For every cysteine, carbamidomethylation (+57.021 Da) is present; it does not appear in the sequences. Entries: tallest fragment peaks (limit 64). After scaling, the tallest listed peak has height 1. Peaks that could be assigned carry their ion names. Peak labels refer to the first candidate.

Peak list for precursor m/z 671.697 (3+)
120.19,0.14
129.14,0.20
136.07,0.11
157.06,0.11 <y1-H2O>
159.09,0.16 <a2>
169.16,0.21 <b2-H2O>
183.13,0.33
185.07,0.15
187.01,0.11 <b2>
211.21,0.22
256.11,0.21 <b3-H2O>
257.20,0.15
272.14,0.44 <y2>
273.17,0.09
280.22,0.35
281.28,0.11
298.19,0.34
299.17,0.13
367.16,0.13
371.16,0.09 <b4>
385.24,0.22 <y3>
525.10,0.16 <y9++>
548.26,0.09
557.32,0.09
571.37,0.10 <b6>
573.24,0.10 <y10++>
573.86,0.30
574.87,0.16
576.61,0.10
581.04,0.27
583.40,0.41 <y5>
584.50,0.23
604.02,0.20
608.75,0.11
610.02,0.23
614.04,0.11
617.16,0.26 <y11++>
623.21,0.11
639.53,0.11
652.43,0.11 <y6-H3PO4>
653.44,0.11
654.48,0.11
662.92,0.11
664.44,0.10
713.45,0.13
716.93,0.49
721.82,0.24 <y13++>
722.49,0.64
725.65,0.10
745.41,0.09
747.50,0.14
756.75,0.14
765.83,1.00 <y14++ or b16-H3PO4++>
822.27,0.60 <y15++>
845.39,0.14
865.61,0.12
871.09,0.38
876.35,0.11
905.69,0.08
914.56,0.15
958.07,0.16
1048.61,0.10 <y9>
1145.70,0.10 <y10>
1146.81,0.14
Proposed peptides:
- VSSPLSPLSPGIKS(ph)PTIPR - 98%
Formula: C87H150N23O29P
Monoisotopic mass: 2012.0707 Da
Share of listed intensity explained: 37%
Protein: CTTNBP2 N-terminal-like protein (CTTNBP2NL, Q9P2B4)
Protein positions: 555-573
Taxon: Homo sapiens
Observed mass: 2012.069 Da

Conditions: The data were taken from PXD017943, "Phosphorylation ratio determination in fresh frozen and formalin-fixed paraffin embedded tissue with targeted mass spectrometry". Species sampled: Homo sapiens. Instrument: Orbitrap Fusion Lumos. Fragment tolerance: 0.5 m/z.